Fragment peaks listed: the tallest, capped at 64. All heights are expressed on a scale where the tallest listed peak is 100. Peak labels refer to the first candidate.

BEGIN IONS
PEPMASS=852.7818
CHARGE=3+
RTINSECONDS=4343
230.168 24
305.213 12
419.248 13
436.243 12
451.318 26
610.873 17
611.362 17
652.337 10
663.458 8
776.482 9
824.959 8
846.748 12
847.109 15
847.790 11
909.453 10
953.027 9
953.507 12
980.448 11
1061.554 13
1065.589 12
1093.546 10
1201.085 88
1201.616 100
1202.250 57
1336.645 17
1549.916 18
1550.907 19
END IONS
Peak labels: y1 +K[TMTpro] (451.32); y6 2+ (610.87); y12 2+ (953.03); b3 +[TMTpro]-MTD (652.34); b5 +QE (909.45); b7 +AI (1093.55); b9 +QD (1336.65); y3-NH3 (776.48); p-NH3 3+ (847.11)
Likeliest peptide: [TMTpro]-MTDQEAIQDLWQWRK[TMTpro]
Probability correct: 90%
PTMs: a TMTpro tag on the N-terminus and a TMTpro tag on K15; Chemical formula: C102[13C]14H180N26[15N]4O32S; Precursor error: -8.4 ppm; Matched intensity: 21%; Bond coverage: 5 of 14; Neutral mass: 2555.324 Da; Residues whose order the peaks leave open: M1-D3, Q4-E5, A6-I7, Q8-D9, L10-R14

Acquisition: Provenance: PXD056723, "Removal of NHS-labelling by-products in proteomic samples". Species listed for the study: Homo sapiens and Bos taurus. Sample details: strain: Expi293; material: cell line tryptic peptides; treatment: Tris quench. The peptides come from proteins digested with trypsin. The measurements used Orbitrap Ascend as the mass spectrometer and HCD for fragmentation.